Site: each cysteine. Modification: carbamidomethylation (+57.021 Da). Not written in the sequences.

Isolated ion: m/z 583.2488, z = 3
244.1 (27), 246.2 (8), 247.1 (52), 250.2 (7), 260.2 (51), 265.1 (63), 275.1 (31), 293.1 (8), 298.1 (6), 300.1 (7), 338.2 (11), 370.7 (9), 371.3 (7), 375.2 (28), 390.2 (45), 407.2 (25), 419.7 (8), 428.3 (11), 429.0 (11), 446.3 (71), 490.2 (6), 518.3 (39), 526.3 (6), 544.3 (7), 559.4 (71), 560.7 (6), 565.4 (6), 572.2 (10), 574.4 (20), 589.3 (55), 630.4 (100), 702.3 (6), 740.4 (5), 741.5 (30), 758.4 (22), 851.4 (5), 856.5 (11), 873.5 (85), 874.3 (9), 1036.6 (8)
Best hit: EDEQEEGGDGASGDPKK (confidence 55%)
Ions assigned:
275.1 → y2
244.1 → y4++
544.3 → y5
702.3 → y7
526.3 → y5-H2O
371.3 → y8-H2O++
559.4 → y12++ or b11++

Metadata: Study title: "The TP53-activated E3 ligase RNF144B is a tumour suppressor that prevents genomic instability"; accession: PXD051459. Sampled organism(s): Mus musculus. Protease used: trypsin. MS/MS on Orbitrap Eclipse, fragmentation by HCD. Fragment tolerance: 0.5 m/z.